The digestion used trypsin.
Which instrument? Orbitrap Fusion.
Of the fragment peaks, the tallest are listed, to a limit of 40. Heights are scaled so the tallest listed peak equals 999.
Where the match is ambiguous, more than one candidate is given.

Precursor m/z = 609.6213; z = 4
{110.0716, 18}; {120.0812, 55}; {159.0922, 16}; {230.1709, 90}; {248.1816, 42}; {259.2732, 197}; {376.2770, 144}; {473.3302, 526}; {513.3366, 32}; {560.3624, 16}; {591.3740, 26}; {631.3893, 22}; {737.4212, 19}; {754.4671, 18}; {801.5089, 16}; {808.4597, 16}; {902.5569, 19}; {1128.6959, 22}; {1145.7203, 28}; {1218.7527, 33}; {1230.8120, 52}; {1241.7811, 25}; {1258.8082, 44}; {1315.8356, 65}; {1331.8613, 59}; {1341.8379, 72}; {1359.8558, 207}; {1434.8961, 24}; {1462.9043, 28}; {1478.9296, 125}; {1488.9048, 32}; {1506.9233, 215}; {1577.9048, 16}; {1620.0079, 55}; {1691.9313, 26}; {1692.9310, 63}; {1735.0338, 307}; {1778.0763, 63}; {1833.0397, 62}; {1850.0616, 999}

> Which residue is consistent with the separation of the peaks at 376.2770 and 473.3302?
The gap comes to 97.0532. The residue that fits is proline (P), residue mass 97.0528.

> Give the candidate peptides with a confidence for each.
(tmt)-YK(tmt)RPAAITFLDDIPK(tmt) (99%)

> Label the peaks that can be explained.
* 376.2770 = y1
* 473.3302 = y2
* 1145.7203 = b6
* 1258.8082 = b7
* 1359.8558 = b8
* 1506.9233 = b9
* 1620.0079 = b10
* 1735.0338 = b11
* 1850.0616 = b12
* 1128.6959 = b6-NH3
* 1241.7811 = b7-NH3
* 1341.8379 = b8-H2O
* 1488.9048 = b9-H2O
* 801.5089 = b10-H2O²⁺
* 1833.0397 = b12-NH3
* 1230.8120 = a7
* 1331.8613 = a8
* 1478.9296 = a9
* 120.0812 = Imm-F
* 230.1709 = whole tag

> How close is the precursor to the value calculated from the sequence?
Since the calculated m/z is 609.6212, the error works out to +0.2 ppm.

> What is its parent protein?
Long-chain-fatty-acid--CoA ligase (lcfB, O07610), residues 482 to 496.